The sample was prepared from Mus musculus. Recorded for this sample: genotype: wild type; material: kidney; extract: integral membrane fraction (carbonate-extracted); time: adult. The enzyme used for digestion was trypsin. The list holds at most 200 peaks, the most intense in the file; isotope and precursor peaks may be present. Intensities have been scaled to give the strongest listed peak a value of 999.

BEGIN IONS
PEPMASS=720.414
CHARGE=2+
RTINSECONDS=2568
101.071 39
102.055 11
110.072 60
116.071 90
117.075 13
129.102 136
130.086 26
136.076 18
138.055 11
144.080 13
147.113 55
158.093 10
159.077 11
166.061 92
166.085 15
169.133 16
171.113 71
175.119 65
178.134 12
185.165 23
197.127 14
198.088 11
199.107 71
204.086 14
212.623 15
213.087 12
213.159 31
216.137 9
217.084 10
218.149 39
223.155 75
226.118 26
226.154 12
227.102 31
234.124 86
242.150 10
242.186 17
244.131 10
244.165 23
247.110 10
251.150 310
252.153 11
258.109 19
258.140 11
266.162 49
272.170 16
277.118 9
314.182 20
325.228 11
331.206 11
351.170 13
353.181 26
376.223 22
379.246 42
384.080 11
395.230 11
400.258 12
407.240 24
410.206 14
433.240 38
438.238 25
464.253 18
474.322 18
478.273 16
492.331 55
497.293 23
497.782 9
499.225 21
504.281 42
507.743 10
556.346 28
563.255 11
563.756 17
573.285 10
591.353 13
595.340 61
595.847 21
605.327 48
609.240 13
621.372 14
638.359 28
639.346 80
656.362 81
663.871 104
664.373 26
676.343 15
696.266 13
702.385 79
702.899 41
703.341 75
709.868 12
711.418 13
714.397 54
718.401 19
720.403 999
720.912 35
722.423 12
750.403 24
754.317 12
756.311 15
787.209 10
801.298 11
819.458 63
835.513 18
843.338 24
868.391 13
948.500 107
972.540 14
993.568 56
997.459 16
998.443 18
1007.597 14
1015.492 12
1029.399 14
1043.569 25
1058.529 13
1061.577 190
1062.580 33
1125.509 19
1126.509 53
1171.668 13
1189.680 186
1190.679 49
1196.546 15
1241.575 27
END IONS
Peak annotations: 147.113 -> y1 | 218.149 -> y2 | 433.240 -> y4 | 504.281 -> y5 | 605.327 -> y6 | 718.401 -> y7 | 819.458 -> y8 | 948.500 -> y9 | 1061.577 -> y10 | 1189.680 -> y11 | 595.340 -> y11++ | 663.871 -> y12++ | 251.150 -> b2 | 379.246 -> b3 | 492.331 -> b4 | 621.372 -> b5 | 722.423 -> b6 | 835.513 -> b7 | 1007.597 -> b9 | 129.102 -> y1-H2O | 130.086 -> y1-NH3 | 1043.569 -> y10-H2O | 1171.668 -> y11-H2O | 474.322 -> b4-H2O | 638.359 -> b12-H2O++ | 223.155 -> a2 | 711.418 -> precursor-H2O++ | 159.077 -> internal AS | 242.186 -> internal KL | 266.162 -> internal HK | 101.071 -> immonium Q | 102.055 -> immonium E | 110.072 -> immonium H | 252.153 -> b2 M+1 | 595.847 -> y11++ M+1 | 664.373 -> y12++ M+1 | 1062.580 -> y10 M+1 | 1190.679 -> y11 M+1
Candidate peptides:
#1 LHKLETLTASQAK, 99%
Modifications: none; Monoisotopic mass: 1438.8144 Da; Matched intensity: 40%; Bonds covered: 11 of 12; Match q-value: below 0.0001; Observed mass: 1438.813 Da; Order not fixed by the main ion series: S10-Q11